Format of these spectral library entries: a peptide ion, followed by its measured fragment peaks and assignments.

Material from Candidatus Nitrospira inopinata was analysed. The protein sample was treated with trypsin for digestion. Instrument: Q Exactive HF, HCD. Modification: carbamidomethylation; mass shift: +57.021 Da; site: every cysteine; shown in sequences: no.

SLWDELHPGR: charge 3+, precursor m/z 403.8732
85.011 14
86.097 315 Imm-L/I
87.056 100
92.017 14
110.072 160 Imm-H
120.081 29
123.989 17
128.107 50
130.065 70
132.081 52
141.102 19
157.134 14
159.092 384 Imm-W
165.101 14 y3++
170.060 81
173.129 999 a2
175.119 101 y1
178.054 55
201.124 72 b2
202.087 16
210.026 72
214.097 17
217.082 19 internal DE-CO
224.119 16
232.141 27 y2
233.630 55 y4++
245.077 41 internal DE
251.151 25 internal LH
269.161 16
285.087 89
290.172 27 y5++
302.114 63 internal WD
303.178 25
303.418 40
312.168 36 y3-NH3
329.194 506 y3
331.491 22
345.688 33 y6-H2O++
354.693 29 y6++
362.183 14 internal ELH-H2O
369.225 31
380.194 28 internal ELH
412.207 77 y7++
414.130 29
431.157 61 internal WDE
432.220 21
440.192 46
448.242 15 y4-H2O
466.253 181 y4
482.737 31
487.729 24
495.221 27 internal DELH
496.734 188 y8-NH3++
505.246 34 y8++
579.289 61
579.338 88 y5
608.284 25
636.279 65
653.304 18
664.276 14
681.301 16
690.370 15 y6-H2O
708.379 91 y6
823.407 154 y7
Est. probability: 99%

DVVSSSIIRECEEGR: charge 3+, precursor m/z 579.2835
120.081 65
127.087 160
129.103 82
133.086 96
136.076 70
142.087 60
157.134 129
158.093 47 y1-NH3
169.097 60
173.056 72
173.093 62
175.119 222 y1
178.054 147
185.129 273
187.108 878 a2
187.145 82
201.087 66
201.124 79 internal SI
210.026 75
215.103 307 b2
215.140 77
219.135 73
229.119 69
232.141 150 y2
300.156 100
314.171 267 b3
361.184 55 y3
385.245 47
391.211 63
398.699 100
399.200 207
408.237 109
412.696 90
413.198 199
413.240 89
455.742 67
459.269 76
469.739 104
511.259 62
520.260 63
560.317 230
569.797 81
581.291 52 y9++
604.359 123
624.804 89 y10++
631.353 430
668.321 270 y11++
687.327 51
688.326 76 b12++
702.829 57 y12-H2O++
703.427 143
711.837 972 y12++
744.438 405
752.361 61 y13-H2O++
761.371 999 y13++
824.384 85
825.388 192
830.402 168
843.506 140
883.430 50
901.437 110
972.549 134
1032.477 50
1043.587 79
Est. probability: 99%

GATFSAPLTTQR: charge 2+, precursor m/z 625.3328
97.051 20
101.072 40 a2
120.081 169 Imm-F
127.087 27
129.066 37 b2
129.103 23
157.098 15
173.093 15 internal AT
175.119 85 y1
181.061 17
183.150 15 internal PL-CO
184.109 33
185.093 52
202.119 16 a3
203.118 32
211.145 16 internal PL
212.103 156 b3-H2O
217.098 34 internal FS-H2O
221.129 142 internal TF-CO
230.114 178 b3
231.113 34 internal TF-H2O
235.108 27 internal FS
249.124 51 internal TF
269.125 51
283.141 16
286.152 20 y2-NH3
288.135 33
299.135 29
303.178 18 y2
314.150 22
318.145 63 internal TFS-H2O
329.686 23
331.177 104
335.136 119
336.157 24 internal TFS
352.162 74
353.145 23
358.209 85 y6++
359.172 52 b4-H2O
361.188 16
370.173 49
389.183 43
393.728 16 y7++
404.226 38 y3
415.197 15
418.209 18
428.193 18
446.204 44 b5-H2O
472.219 22
489.247 22
499.231 42
505.274 65 y4
517.242 53 b6-H2O
552.298 16 y10-H2O++
618.357 36 y5
671.385 15
697.401 19 y6-H2O
698.384 40 y6-NH3
715.411 999 y6
786.448 285 y7
855.469 29 y8-H2O
873.480 548 y8
1020.549 133 y9
1121.598 17 y10
Est. probability: 99%

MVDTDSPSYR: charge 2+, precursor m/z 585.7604
84.082 36
86.097 69
104.054 324 Imm-M
104.486 19
110.072 33
115.051 19
120.081 14
127.087 34
129.103 52
136.076 73 Imm-Y
144.048 18
155.118 14
158.093 14 y1-NH3
158.100 297
160.043 15
171.077 13
173.056 16
173.093 14
175.119 129 y1
178.054 76
180.050 13
185.093 13 internal SP
185.129 26
185.165 15
189.087 41 internal DT-CO
199.072 14 internal DT-H2O
203.122 999 a2
210.026 47
212.021 19
215.103 29 internal VD
217.082 106 internal DT
231.117 187 b2
271.104 18
288.204 66
303.001 13
307.141 19
314.099 16
314.171 31
330.166 20
346.144 56 b3
452.764 22
461.700 15 y8-H2O++
484.763 32
505.242 48 y4-NH3
522.268 127 y4
543.325 24
563.842 18
591.291 16 y5-H2O
592.276 14 y5-NH3
609.300 409 y5
611.347 15
633.342 16
685.328 18
724.327 113 y6
734.389 24
746.358 15
798.410 15
825.375 180 y7
834.431 14
835.437 32
922.391 59 y8-H2O
940.402 521 y8
957.484 17
1039.471 71 y9
Est. probability: 99%

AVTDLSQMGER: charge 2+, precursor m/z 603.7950
84.045 24 Imm-E-H2O
84.082 72
86.097 270 Imm-L/I
101.072 29 Imm-Q
110.072 49
115.160 23
120.081 42
127.087 63
129.103 59
136.076 22
143.118 999 a2
144.066 21
158.093 20 y1-NH3
171.077 43
171.113 554 b2
173.056 21
173.129 24 internal VT-CO
175.119 238 y1
178.054 98
189.087 95 internal TD-CO
199.072 65 internal TD-H2O
201.124 66 internal VT
216.098 24 internal SQ
217.082 209 internal TD
239.176 25
256.093 87
272.161 66 b3
274.104 35
274.188 87
298.140 26 internal VTD-H2O
301.115 25
303.415 23
304.162 31 y2
312.155 21 internal TDL-H2O
316.151 30 internal VTD
330.166 70 internal TDL
361.183 155 y3
369.178 47 b4-H2O
387.188 80 b4
401.204 39
454.267 20
472.277 21
475.198 30 y4-NH3
492.225 173 y4
500.279 21
514.310 25
517.275 25
559.269 20 y10-H2O++
594.790 26 precursor-H2O++
620.283 184 y5
632.298 30
689.306 25 y6-H2O
690.288 34 y6-NH3
707.315 735 y6
721.373 20
763.341 23
802.390 21 y7-H2O
820.404 417 y7
935.427 313 y8
963.498 28
990.469 36
992.450 28
1018.462 39 y9-H2O
1036.475 614 y9
Est. probability: 99%